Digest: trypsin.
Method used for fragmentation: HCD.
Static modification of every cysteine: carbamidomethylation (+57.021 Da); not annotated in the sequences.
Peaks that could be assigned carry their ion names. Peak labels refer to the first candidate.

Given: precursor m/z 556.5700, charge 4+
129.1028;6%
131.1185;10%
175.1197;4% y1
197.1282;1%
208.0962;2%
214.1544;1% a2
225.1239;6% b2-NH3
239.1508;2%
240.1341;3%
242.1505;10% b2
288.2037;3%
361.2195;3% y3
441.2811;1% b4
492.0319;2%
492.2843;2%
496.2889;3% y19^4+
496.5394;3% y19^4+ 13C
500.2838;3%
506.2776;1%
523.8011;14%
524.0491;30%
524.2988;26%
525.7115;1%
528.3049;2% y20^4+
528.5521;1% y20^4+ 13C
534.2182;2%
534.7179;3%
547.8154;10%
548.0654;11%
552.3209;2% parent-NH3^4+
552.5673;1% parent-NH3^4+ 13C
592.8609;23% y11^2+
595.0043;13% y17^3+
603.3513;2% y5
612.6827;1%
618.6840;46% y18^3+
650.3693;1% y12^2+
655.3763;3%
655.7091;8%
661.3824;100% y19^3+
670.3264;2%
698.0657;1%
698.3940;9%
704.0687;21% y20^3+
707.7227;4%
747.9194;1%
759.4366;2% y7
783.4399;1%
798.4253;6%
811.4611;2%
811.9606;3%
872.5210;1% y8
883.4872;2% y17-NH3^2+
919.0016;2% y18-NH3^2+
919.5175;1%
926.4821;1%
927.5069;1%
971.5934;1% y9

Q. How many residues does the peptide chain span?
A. Its length is 21 residues.

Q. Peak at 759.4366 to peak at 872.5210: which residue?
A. The step is 113.0844; leucine or isoleucine (L/I) has residue mass 113.0841 and matches it.

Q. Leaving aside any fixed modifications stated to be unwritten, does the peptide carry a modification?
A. No, nothing to report.

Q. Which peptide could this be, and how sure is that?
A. {"IQKAGGNVRDGRVLGVLEVSR": 0.90}